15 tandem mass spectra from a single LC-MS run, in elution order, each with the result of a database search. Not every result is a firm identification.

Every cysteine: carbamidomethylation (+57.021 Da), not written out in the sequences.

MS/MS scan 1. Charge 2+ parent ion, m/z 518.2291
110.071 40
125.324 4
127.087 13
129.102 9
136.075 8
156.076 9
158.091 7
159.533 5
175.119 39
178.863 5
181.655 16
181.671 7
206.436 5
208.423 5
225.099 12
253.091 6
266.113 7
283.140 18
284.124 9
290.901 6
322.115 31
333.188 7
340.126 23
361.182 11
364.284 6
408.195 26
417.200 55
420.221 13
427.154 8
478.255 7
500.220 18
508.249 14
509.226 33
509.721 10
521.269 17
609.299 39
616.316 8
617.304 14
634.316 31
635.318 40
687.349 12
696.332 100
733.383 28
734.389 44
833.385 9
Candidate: SDHSTFADR (confidence 99%)
Modifications: none | Backbone bonds with an ion: 6 of 8 | Residues whose order the peaks leave open: S1-D2, A7-D8
Marked peaks: 110.071 [immonium H] | 158.091 [y1-NH3] | 175.119 [y1] | 225.099 [HS internal] | 253.091 [DH internal] | 322.115 [b3-H2O] | 340.126 [b3] | 361.182 [y3] | 408.195 [y7-H2O^2] | 417.200 [y7^2] | 427.154 [b4] | 508.249 [y4] | 509.226 [prec-H2O^2] | 509.721 [prec-NH3^2] | 609.299 [y5] | 696.332 [y6] | 833.385 [y7]

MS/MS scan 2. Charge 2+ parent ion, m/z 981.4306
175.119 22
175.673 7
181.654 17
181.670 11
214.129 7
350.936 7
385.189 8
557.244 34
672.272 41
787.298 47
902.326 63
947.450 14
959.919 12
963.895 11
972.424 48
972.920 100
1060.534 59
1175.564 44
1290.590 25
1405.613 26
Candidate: RGGGGGDDDDIAGSTAAGQER (confidence 90%)
Modifications: none | Backbone bonds with an ion: 8 of 20 | Residues whose order the peaks leave open: R1-G2, G6-D7, A12-E20
Marked peaks: 175.119 [y1] | 214.129 [b2] | 385.189 [b5] | 557.244 [b7] | 672.272 [b8] | 787.298 [b9] | 902.326 [b10] | 947.450 [y10] | 972.424 [prec-H2O^2] | 972.920 [prec-NH3^2] | 1060.534 [y11] | 1175.564 [y12] | 1290.590 [y13] | 1405.613 [y14]

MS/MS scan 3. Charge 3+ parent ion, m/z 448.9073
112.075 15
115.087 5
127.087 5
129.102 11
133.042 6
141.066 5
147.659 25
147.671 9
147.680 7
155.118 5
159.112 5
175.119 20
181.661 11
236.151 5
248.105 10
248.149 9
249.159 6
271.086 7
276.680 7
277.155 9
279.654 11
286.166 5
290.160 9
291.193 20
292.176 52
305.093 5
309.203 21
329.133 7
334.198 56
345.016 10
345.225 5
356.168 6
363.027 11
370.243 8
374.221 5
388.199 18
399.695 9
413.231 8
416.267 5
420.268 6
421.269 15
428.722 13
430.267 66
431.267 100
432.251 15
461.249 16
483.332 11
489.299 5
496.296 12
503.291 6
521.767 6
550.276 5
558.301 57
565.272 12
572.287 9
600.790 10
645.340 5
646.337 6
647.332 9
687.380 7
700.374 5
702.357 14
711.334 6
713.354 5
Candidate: KVAALCGSPSQAR (confidence 99%)
Modifications: only the fixed ones | Backbone bonds with an ion: 9 of 12 | Residues whose order the peaks leave open: K1-A4
Marked peaks: 133.042 [immonium C(cam)] | 175.119 [y1] | 279.654 [y5^2] | 370.243 [b4] | 374.221 [y3] | 461.249 [y4] | 483.332 [b5] | 550.276 [b11^2] | 558.301 [y5] | 645.340 [y6] | 700.374 [b7] | 702.357 [y7]

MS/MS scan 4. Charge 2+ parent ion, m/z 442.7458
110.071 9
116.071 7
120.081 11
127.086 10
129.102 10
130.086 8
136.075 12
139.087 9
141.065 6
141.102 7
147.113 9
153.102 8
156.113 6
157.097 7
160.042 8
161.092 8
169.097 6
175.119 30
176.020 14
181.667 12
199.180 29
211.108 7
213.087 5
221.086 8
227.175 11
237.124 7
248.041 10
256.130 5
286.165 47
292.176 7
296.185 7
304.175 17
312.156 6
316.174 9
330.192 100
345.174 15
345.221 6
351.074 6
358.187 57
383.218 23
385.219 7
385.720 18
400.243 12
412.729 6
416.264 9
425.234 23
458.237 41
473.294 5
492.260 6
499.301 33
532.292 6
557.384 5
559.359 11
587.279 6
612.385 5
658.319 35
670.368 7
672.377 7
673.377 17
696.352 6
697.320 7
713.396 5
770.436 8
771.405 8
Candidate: LLAEPGER (confidence 98%)
Modifications: none | Backbone bonds with an ion: 5 of 7 | Residues whose order the peaks leave open: P5-E7
Marked peaks: 175.119 [y1] | 199.180 [a2] | 227.175 [b2] | 458.237 [y4] | 587.279 [y5] | 658.319 [y6] | 771.405 [y7]

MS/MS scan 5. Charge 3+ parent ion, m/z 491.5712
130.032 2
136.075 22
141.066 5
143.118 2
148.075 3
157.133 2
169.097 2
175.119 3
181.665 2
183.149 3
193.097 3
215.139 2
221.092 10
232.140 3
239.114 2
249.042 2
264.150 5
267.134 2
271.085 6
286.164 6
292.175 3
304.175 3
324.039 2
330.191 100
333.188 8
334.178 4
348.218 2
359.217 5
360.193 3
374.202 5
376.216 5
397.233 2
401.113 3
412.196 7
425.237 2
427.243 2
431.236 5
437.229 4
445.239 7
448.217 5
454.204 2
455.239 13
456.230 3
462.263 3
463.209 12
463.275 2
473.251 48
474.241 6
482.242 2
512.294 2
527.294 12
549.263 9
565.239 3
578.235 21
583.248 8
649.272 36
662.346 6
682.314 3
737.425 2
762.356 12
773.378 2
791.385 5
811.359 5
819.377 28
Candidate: HTGGTEVELTDTGR (confidence 90%)
Modifications: none | Backbone bonds with an ion: 10 of 13 | Residues whose order the peaks leave open: H1-T2, G3-T5
Marked peaks: 175.119 [y1] | 232.140 [y2] | 239.114 [b2] | 333.188 [y3] | 448.217 [y4] | 454.204 [b5] | 549.263 [y5] | 565.239 [b6-H2O] | 583.248 [b6] | 662.346 [y6] | 682.314 [b7] | 773.378 [y7-H2O] | 791.385 [y7] | 811.359 [b8]
Likely co-fragmented peptide: YGLADCAGR, 2+, precursor 491.72. Ions: 221.092 [b2] | 334.178 [b3] | 463.209 [y4] | 578.235 [y5] | 649.272 [y6] | 762.356 [y7] | 819.377 [y8]

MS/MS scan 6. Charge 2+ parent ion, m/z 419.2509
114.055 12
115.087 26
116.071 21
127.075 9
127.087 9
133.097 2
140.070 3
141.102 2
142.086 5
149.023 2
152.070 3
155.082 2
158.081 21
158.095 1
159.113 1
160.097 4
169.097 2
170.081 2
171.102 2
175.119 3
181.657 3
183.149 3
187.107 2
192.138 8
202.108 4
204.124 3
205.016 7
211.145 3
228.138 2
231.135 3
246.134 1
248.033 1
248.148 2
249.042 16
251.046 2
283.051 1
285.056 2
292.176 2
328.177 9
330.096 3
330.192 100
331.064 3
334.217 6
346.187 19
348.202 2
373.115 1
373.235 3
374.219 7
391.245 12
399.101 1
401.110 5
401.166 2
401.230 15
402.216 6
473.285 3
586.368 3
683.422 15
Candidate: GPPLINAR (confidence 90%)
Modifications: none | Backbone bonds with an ion: 4 of 7 | Residues whose order the peaks leave open: G1-P2, I5-A7
Marked peaks: 127.087 [a2] | 155.082 [b2] | 158.095 [y1-NH3] | 175.119 [y1] | 473.285 [y4] | 586.368 [y5] | 683.422 [y6]

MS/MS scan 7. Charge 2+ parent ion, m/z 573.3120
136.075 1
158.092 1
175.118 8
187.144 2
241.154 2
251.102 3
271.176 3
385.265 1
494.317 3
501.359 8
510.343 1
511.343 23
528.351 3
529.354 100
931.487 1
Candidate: TLTQAALNADK (confidence 60%)
Marked peaks: 187.144 [a2] | 931.487 [y9]

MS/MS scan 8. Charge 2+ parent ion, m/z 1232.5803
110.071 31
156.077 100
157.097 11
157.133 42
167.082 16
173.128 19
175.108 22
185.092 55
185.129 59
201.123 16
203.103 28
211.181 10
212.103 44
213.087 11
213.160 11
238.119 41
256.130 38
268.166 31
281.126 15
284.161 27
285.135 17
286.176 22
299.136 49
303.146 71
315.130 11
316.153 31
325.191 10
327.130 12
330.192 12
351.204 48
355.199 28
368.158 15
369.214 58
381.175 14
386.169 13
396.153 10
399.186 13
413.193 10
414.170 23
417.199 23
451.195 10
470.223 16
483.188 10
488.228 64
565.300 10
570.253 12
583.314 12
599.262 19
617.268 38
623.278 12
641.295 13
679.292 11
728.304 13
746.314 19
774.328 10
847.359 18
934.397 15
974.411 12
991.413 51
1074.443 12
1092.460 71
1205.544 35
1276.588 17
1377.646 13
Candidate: IATTVDPNSSTTALTGSTEEGQFH (confidence 99%)
Modifications: none | Backbone bonds with an ion: 13 of 23 | Residues whose order the peaks leave open: I1-A2, T4-T12, G21-Q22
Marked peaks: 110.071 [immonium H] | 156.077 [y1] | 157.133 [a2] | 173.128 [TV-CO internal] | 175.108 [TT-CO internal] | 185.092 [DP-CO internal] | 185.129 [b2] | 201.123 [TV internal] | 203.103 [TT internal] | 212.103 [PN internal] | 213.087 [DP internal] | 268.166 [b3-H2O] | 281.126 [PNS-H2O internal] | 285.135 [y2-H2O] | 286.176 [b3] | 299.136 [PNS internal] | 303.146 [y2] | 315.130 [EGQ internal] | 316.153 [TVD internal] | 327.130 [DPN internal] | 369.214 [b4-H2O] | 386.169 [PNSS internal] | 413.193 [y3-H2O] | 417.199 [TTVD internal] | 488.228 [y4] | 583.314 [b6-H2O] | 599.262 [y5-H2O] | 617.268 [y5] | 728.304 [y6-H2O] | 746.314 [y6] | 847.359 [y7] | 934.397 [y8] | 991.413 [y9] | 1074.443 [y10-H2O] | 1092.460 [y10] | 1205.544 [y11] | 1276.588 [y12]

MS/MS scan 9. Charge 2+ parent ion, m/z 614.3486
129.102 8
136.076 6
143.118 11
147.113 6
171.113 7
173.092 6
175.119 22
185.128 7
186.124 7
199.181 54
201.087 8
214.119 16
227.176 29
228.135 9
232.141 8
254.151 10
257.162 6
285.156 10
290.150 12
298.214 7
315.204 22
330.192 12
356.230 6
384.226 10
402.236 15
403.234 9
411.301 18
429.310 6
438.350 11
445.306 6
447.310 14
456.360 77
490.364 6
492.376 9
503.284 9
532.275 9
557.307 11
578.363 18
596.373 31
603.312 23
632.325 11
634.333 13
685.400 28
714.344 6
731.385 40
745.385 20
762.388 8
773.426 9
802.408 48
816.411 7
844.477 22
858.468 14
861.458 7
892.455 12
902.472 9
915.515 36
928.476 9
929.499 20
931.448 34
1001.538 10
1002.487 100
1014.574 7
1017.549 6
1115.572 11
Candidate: GGVVAIVETSPAK (confidence 99%)
Modifications: none | Backbone bonds with an ion: 9 of 12 | Residues whose order the peaks leave open: G1-V3, P11-A12
Marked peaks: 129.102 [y1-H2O] | 147.113 [y1] | 186.124 [a3] | 214.119 [b3] | 315.204 [y3] | 356.230 [a5] | 384.226 [b5] | 402.236 [y4] | 503.284 [y5] | 578.363 [b7-H2O] | 596.373 [b7] | 632.325 [y6] | 731.385 [y7] | 844.477 [y8] | 915.515 [y9] | 1014.574 [y10]
Likely co-fragmented peptide: LLAEAQAELDR, 2+, precursor 614.83. Ions: 175.119 [y1] | 227.176 [b2] | 298.214 [b3] | 532.275 [y4] | 603.312 [y5] | 802.408 [y7] | 931.448 [y8] | 1002.487 [y9] | 1115.572 [y10]

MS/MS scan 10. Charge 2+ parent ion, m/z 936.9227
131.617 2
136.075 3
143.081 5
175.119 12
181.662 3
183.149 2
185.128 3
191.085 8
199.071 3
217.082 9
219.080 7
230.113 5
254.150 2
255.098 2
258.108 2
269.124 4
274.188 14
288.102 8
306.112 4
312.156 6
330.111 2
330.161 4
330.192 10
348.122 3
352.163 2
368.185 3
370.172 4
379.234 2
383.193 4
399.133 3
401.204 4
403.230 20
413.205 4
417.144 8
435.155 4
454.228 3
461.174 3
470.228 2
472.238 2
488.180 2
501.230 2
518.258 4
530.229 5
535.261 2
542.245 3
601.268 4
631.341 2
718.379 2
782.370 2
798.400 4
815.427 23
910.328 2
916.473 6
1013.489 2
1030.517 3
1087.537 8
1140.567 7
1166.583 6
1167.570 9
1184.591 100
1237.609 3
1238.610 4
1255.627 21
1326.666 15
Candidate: AGEEVPPLAVAGSDDGHDH (confidence 60%)
Marked peaks: 230.113 [a3] | 258.108 [b3] | 910.328 [y9]
Likely co-fragmented peptide: SMSELAAPGNTPSLDEVR, 2+, precursor 937.45. Ions: 175.119 [y1] | 219.080 [b2] | 274.188 [y2] | 306.112 [b3] | 403.230 [y3] | 435.155 [b4] | 518.258 [y4] | 631.341 [y5] | 815.427 [y7] | 916.473 [y8] | 1030.517 [y9] | 1087.537 [y10] | 1184.591 [y11] | 1255.627 [y12] | 1326.666 [y13]

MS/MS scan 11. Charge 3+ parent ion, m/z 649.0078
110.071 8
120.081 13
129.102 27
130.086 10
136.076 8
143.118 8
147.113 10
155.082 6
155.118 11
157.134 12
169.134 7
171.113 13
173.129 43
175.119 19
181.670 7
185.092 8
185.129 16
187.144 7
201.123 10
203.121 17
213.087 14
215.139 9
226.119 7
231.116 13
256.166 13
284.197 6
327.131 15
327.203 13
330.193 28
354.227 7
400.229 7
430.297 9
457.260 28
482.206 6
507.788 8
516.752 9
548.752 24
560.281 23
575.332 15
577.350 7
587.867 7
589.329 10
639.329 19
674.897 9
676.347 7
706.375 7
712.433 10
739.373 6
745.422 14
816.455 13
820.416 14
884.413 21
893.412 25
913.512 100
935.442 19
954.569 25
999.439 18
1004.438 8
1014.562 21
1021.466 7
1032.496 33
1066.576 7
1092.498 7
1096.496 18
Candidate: IAIAALATGAAQGCVDESVK (confidence 90%)
Modifications: only the fixed ones | Backbone bonds with an ion: 6 of 19 | Residues whose order the peaks leave open: I1-A2, I3-A10, G13-C14, V15-V19
Marked peaks: 129.102 [y1-H2O] | 130.086 [y1-NH3] | 147.113 [y1] | 157.134 [a2] | 185.129 [b2] | 676.347 [y6] | 893.412 [y8] | 1004.438 [y9-NH3] | 1021.466 [y9] | 1092.498 [y10]
Likely co-fragmented peptide: TVPDNMGM(ox)LFR, 2+, precursor 648.81. Ions: 175.119 [y1] | 201.123 [b2] | 639.329 [y5] | 884.413 [y7] | 999.439 [y8] | 1096.496 [y9]

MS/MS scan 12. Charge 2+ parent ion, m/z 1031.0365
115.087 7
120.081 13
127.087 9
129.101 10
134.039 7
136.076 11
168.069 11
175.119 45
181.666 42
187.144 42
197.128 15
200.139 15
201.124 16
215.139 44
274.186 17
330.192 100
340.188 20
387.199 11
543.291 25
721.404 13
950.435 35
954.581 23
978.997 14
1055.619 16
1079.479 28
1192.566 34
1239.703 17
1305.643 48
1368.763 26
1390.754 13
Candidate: TILASGNVLLESTCGAAEVR (confidence 90%)
Modifications: only the fixed ones | Backbone bonds with an ion: 7 of 19 | Residues whose order the peaks leave open: T1-I2, L3-V8, S12-E18
Marked peaks: 175.119 [y1] | 187.144 [a2] | 197.128 [b2-H2O] | 215.139 [b2] | 274.186 [y2] | 950.435 [y9] | 1079.479 [y10] | 1192.566 [y11] | 1305.643 [y12]

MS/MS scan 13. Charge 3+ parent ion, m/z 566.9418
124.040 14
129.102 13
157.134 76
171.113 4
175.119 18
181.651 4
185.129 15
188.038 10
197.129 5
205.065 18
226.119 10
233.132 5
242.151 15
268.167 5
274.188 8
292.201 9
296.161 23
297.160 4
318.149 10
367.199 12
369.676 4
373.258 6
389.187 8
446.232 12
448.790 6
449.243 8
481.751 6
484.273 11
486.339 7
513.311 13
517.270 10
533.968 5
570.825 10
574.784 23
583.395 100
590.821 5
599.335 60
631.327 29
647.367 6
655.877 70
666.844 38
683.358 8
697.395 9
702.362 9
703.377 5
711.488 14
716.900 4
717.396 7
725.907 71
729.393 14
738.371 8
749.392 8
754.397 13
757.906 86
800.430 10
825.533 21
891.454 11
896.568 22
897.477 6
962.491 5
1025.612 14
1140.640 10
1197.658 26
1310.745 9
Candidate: M(ox)LWHAM(ox)PPELNTAR (confidence 90%)
Modifications: oxidation on M1 and oxidation on M6 | Backbone bonds with an ion: 4 of 13 | Residues whose order the peaks leave open: M1-M6, E9-A13
Marked peaks: 175.119 [y1] | 197.129 [b2-CH4SO] | 233.132 [a2] | 449.243 [y8^2] | 703.377 [y6] | 800.430 [y7] | 897.477 [y8]
Likely co-fragmented peptide: ALGM(ox)LGDEANKPLVVR, 3+, precursor 566.98. Ions: 185.129 [b2] | 242.151 [b3] | 274.188 [y2] | 373.258 [y3] | 389.187 [b4] | 486.339 [y4] | 583.395 [y5] | 711.488 [y6] | 825.533 [y7] | 896.568 [y8] | 1025.612 [y9] | 1140.640 [y10] | 1197.658 [y11] | 1310.745 [y12]

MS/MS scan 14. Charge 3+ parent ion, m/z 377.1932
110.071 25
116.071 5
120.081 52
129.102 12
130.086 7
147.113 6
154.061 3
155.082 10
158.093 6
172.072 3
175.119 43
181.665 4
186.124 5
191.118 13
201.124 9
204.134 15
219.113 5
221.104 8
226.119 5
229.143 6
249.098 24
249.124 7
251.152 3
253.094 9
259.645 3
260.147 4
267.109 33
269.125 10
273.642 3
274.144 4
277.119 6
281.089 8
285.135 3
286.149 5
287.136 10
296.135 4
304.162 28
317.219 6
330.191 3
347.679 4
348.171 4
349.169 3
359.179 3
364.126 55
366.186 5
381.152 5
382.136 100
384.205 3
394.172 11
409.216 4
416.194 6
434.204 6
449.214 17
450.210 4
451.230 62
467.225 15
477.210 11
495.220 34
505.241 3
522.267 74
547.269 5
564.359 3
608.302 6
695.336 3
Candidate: EHDILAFER (confidence 99%)
Modifications: none | Backbone bonds with an ion: 7 of 8 | Residues whose order the peaks leave open: E1-H2
Marked peaks: 110.071 [immonium H] | 120.081 [immonium F] | 158.093 [y1-NH3] | 175.119 [y1] | 191.118 [AF-CO internal] | 219.113 [AF internal] | 226.119 [y3^2] | 249.098 [b2-H2O] | 249.124 [FE-CO internal] | 253.094 [HD internal] | 267.109 [b2] | 277.119 [FE internal] | 286.149 [y2-H2O] | 287.136 [y2-NH3] | 304.162 [y2] | 364.126 [b3-H2O] | 382.136 [b3] | 434.204 [y3-NH3] | 451.230 [y3] | 467.225 [a4] | 477.210 [b4-H2O] | 495.220 [b4] | 505.241 [y4-NH3] | 522.267 [y4] | 608.302 [b5]

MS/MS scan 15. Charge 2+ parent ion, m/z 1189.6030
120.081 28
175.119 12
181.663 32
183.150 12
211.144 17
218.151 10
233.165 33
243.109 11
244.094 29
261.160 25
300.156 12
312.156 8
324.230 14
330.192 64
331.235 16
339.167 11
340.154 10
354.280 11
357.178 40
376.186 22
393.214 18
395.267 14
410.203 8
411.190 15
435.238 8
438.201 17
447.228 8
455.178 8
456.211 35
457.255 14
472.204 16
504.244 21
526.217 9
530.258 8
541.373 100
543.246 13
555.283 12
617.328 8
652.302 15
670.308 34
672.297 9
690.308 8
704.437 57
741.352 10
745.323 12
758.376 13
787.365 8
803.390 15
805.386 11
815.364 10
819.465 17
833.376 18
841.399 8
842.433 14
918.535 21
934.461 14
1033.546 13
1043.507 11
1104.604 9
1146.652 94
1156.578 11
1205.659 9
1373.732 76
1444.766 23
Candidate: FLDQLDAMAPATADVDYPLLAK (confidence 99%)
Modifications: none | Backbone bonds with an ion: 16 of 21 | Residues whose order the peaks leave open: F1-L2, D6-A7, P10-A11, P18-L19, A21-K22
Marked peaks: 120.081 [immonium F] | 218.151 [y2] | 233.165 [a2] | 261.160 [b2] | 300.156 [LDA internal] | 324.230 [PLL internal] | 331.235 [y3] | 357.178 [LDQ internal] | 376.186 [b3] | 395.267 [PLLA internal] | 456.211 [PATAD internal] | 472.204 [DQLD internal] | 504.244 [b4] | 541.373 [y5] | 555.283 [PATADV internal] | 617.328 [b5] | 704.437 [y6] | 803.390 [b7] | 819.465 [y7] | 918.535 [y8] | 1033.546 [y9] | 1104.604 [y10] | 1205.659 [y11] | 1373.732 [y13] | 1444.766 [y14]

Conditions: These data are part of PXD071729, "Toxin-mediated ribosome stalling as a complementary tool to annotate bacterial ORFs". Species: Mycobacterium tuberculosis H37Rv. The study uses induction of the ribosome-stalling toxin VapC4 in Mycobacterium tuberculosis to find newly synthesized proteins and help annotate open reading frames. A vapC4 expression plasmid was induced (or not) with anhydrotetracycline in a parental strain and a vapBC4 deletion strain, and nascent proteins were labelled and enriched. Protease: trypsin. Measurements were performed with Orbitrap Eclipse as the instrument.